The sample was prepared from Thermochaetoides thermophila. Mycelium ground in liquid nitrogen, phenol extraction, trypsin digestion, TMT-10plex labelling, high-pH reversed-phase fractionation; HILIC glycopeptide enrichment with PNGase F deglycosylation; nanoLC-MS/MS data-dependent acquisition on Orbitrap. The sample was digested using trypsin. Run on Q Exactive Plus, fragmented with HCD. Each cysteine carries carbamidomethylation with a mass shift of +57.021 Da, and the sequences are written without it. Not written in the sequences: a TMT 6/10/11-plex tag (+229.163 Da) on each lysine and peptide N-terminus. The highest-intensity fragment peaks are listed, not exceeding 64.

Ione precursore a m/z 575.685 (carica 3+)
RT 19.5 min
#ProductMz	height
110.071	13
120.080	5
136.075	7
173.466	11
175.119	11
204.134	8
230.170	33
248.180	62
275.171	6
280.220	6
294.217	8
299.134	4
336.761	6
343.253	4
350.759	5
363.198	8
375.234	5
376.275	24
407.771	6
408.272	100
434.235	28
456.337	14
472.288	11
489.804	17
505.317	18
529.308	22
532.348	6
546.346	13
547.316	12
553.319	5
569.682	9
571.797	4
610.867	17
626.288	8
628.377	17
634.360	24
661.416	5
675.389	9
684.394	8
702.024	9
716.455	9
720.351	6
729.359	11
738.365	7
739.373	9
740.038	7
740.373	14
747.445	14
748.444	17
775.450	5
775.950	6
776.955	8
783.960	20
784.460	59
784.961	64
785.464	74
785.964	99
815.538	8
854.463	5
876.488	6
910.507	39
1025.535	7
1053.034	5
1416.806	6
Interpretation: KIDYLEEK
Estimated confidence: 99%
Modified residues: only the fixed ones
Elemental formula: C71[13C]12H136N13[15N]3O22
Calculated mass: 1724.0329 Da
Intensity explained: 32%
Organism: Chaetomium thermophilum
Observed mass: 1724.033 Da
Stretches of unproven order: none
Fragment assignments: imm Y (136.075); cleaved tag (230.170); b(1)^2 (294.217); b(2)^2 (350.759); y(1) (376.275); b(3)^2 (408.272); b(4)^2 (489.804); y(2) (505.317); b(5)^2 (546.346); precursor-H2O^3 (569.682); b(6)^2 (610.867); y(3) (634.360); b(7)^2 (675.389); y(4) (747.445); b(3) (815.538); y(5) (910.507); y(6) (1025.535)